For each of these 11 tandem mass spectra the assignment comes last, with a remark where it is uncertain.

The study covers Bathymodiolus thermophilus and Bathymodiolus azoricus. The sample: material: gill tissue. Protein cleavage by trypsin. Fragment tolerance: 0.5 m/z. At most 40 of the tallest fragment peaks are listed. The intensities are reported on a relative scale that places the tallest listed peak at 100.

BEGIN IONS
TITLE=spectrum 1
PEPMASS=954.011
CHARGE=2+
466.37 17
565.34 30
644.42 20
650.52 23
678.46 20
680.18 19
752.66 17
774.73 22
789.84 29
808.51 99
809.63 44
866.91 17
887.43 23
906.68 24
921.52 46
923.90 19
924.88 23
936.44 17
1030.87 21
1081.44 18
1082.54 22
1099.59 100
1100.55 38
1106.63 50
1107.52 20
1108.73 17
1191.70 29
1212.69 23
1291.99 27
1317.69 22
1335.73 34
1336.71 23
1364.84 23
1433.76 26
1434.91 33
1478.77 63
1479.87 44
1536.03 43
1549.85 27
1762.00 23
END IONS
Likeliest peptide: TDGVTVDLANIGTSGFVIK, probable
Fragment assignments:
650.52: y6
808.51: y8
921.52: y9
1106.63: y11
1433.76: y14
1099.59: b11
1317.69: y13-NH3
1082.54: b11-NH3
809.63: y8 13C
1100.55: b11 13C
1107.52: y11 13C

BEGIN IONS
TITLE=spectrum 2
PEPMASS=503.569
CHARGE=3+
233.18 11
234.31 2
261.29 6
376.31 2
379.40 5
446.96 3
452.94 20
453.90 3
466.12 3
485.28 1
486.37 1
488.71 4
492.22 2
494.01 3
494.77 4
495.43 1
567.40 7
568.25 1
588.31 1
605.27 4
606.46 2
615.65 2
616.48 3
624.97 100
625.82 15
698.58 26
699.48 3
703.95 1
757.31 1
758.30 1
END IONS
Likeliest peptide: LFDNDFPGHYQR, confident
Fragment assignments:
379.40: y6^2+
452.94: y7^2+
567.40: y9^2+
624.97: y10^2+
698.58: y11^2+
261.29: b2
605.27: b5
233.18: a2
606.46: b5 13C

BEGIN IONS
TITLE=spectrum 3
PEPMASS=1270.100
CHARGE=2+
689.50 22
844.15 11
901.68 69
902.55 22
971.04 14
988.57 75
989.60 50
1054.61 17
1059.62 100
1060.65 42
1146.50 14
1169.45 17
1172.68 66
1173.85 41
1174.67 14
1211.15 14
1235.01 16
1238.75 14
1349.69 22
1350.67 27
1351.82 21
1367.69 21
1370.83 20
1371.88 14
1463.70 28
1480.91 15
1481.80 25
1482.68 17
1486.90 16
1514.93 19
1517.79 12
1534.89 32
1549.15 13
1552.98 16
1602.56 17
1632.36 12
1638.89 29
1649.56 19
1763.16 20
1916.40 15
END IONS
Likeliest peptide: TM(ox)QDGDLNYDVVIASPDAMGVVGR, probable
Fragment assignments:
689.50: y7
901.68: y9
988.57: y10
1059.62: y11
1172.68: y12
1370.83: y14
1763.16: y17
1146.50: y22^2+
1054.61: b9
1169.45: b10
1367.69: b12
1480.91: b13
1638.89: b15
1349.69: b12-H2O
1350.67: b12-NH3
1463.70: b13-NH3
902.55: y9 13C
989.60: y10 13C
1060.65: y11 13C
1173.85: y12 13C
1351.82: b12-NH3 13C
1371.88: y14 13C

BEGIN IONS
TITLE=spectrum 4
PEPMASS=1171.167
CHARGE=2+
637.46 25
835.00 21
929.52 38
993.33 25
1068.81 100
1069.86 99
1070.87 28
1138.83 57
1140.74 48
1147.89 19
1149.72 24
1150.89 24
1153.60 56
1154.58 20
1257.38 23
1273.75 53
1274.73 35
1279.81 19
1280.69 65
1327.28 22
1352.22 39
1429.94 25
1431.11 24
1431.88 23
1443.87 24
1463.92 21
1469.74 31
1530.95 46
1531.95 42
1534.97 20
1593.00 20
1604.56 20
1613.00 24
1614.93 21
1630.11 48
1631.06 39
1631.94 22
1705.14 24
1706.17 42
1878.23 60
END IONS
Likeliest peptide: VSGIELIVTRPLGGAQLTANFGK, probable
Fragment assignments:
637.46: y6
1273.75: y13
1429.94: y14
1530.95: y15
1630.11: y16
993.33: y19^2+
1068.81: b10
1463.92: b15
1705.14: b17
1613.00: y16-NH3
1147.89: b11-H2O
1274.73: y13 13C
1431.11: y14 13C
1531.95: y15 13C
1631.06: y16 13C

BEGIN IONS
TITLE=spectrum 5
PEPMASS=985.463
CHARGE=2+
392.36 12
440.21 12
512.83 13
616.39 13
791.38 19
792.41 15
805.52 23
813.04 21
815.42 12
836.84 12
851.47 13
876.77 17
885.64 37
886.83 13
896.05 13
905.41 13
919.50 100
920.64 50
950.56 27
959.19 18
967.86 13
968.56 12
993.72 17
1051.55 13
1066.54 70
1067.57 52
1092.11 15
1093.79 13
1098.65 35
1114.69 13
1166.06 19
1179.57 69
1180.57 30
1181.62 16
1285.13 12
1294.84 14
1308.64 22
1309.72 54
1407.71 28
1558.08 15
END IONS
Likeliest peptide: AEAGSM(ox)VELFNGNTSLGEK, probable
Fragment assignments:
805.52: y8
919.50: y9
1066.54: y10
1179.57: y11
1308.64: y12
1407.71: y13
885.64: y17^2+
791.38: b8
1051.55: b10
616.39: y6-H2O
920.64: y9 13C
1067.57: y10 13C
1180.57: y11 13C

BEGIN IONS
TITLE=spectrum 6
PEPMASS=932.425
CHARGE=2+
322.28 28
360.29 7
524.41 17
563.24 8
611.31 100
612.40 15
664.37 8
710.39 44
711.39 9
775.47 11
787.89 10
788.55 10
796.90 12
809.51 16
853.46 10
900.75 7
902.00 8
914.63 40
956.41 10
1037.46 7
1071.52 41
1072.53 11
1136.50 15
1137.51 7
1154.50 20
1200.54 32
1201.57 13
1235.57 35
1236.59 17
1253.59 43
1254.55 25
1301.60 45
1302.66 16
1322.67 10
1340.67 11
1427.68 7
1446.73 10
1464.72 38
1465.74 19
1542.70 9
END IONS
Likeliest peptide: GTLQYTEDM(ox)VVSSDFR, confident
Fragment assignments:
322.28: y2
524.41: y4
611.31: y5
710.39: y6
809.51: y7
956.41: y8
1071.52: y9
1200.54: y10
1301.60: y11
1464.72: y12
796.90: y13^2+
853.46: y14^2+
563.24: b5
664.37: b6
1154.50: b10
1253.59: b11
1340.67: b12
1427.68: b13
1542.70: b14
1446.73: y12-H2O
787.89: y13-H2O^2+
775.47: b7-H2O
1037.46: b9-H2O
1136.50: b10-H2O
1235.57: b11-H2O
1322.67: b12-H2O
612.40: y5 13C
711.39: y6 13C
1072.53: y9 13C
1201.57: y10 13C
1254.55: b11 13C
1302.66: y11 13C
1465.74: y12 13C

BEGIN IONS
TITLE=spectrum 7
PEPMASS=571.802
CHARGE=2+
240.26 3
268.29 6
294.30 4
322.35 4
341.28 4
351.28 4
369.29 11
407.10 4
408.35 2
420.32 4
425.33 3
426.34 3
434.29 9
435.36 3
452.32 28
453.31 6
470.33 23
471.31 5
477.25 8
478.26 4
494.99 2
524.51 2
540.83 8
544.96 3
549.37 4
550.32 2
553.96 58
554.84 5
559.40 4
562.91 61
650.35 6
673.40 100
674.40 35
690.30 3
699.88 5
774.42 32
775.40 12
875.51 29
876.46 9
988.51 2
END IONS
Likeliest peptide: GPLTTPVGGGMR, confident
Fragment assignments:
420.32: y4
477.25: y5
673.40: y7
774.42: y8
875.51: y9
988.51: y10
494.99: y10^2+
268.29: b3
369.29: b4
470.33: b5
559.40: y6-NH3
351.28: b4-H2O
452.32: b5-H2O
549.37: b6-H2O
240.26: a3
341.28: a4
562.91: parent-H2O^2+
471.31: b5 13C
674.40: y7 13C
775.40: y8 13C
876.46: y9 13C

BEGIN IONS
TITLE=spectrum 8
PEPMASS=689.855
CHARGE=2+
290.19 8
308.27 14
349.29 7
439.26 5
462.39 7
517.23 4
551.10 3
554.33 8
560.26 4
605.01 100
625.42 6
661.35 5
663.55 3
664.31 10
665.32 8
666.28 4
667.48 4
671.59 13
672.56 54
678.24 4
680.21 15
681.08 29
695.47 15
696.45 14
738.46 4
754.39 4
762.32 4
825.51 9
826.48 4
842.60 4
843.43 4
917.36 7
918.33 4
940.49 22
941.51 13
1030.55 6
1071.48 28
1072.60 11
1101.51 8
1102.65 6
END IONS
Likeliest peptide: GLHMDSLYITTK, confident
Fragment assignments:
349.29: y3
462.39: y4
625.42: y5
738.46: y6
825.51: y7
940.49: y8
1071.48: y9
605.01: y10^2+
661.35: y11^2+
308.27: b3
439.26: b4
554.33: b5
754.39: b7
917.36: b8
1030.55: b9
290.19: b3-H2O
681.08: parent-H2O^2+
826.48: y7 13C
918.33: b8 13C
941.51: y8 13C
1072.60: y9 13C

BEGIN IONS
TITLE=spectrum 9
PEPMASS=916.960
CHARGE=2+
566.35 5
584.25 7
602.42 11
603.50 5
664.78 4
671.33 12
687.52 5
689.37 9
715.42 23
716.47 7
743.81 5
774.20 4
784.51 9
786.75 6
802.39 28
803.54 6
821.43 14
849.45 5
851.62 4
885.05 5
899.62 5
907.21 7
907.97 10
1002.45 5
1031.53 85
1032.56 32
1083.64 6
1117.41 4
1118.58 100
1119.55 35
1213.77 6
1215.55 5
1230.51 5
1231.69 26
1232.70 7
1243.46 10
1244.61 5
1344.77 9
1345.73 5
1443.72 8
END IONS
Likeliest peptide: MEVELLSPIAM(ox)EEGLR, confident
Fragment assignments:
821.43: y7
1031.53: y9
1118.58: y10
1231.69: y11
1344.77: y12
851.62: y15^2+
602.42: b5
715.42: b6
802.39: b7
899.62: b8
1083.64: b10
1230.51: b11
584.25: b5-H2O
784.51: b7-H2O
687.52: a6
907.97: parent-H2O^2+
716.47: b6 13C
803.54: b7 13C
1032.56: y9 13C
1119.55: y10 13C
1232.70: y11 13C
1345.73: y12 13C

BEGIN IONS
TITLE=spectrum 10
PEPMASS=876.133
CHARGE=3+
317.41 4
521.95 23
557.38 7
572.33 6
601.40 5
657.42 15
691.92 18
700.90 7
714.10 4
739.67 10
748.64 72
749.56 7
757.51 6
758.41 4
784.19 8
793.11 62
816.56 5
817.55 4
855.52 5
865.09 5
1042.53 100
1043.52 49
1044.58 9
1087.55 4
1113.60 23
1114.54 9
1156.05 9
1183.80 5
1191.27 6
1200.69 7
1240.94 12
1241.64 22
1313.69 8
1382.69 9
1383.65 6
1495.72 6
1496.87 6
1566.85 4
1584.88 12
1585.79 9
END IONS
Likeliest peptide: IETDIDATEVILSLAPETNGQVAVK, probable
Fragment assignments:
317.41: y3
601.40: y6
816.56: y8
1042.53: y10
521.95: y10^2+
1113.60: y11
557.38: y11^2+
714.10: y14^2+
572.33: b5
758.41: b7
1087.55: b10
1200.69: b11
700.90: b13^2+
757.51: b14^2+
1584.88: b15
793.11: b15^2+
1156.05: b22^2+
1191.27: b23^2+
1240.94: b24^2+
1183.80: y23-H2O^2+
1382.69: b13-H2O
691.92: b13-H2O^2+
1495.72: b14-H2O
748.64: b14-H2O^2+
1566.85: b15-H2O
784.19: b15-H2O^2+
657.42: y13^2+ or b12^2+
1313.69: y13 or b12
1043.52: y10 13C
1114.54: y11 13C
1383.65: b13-H2O 13C
1585.79: b15 13C

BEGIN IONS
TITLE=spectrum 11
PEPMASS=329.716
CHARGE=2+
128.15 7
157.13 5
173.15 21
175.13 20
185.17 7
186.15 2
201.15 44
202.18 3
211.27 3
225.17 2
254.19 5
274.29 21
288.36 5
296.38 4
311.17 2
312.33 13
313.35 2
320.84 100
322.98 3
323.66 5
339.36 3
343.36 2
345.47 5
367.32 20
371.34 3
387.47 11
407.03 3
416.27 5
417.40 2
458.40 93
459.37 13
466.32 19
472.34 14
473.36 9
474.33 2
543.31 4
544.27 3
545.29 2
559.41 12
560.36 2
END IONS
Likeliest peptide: not identified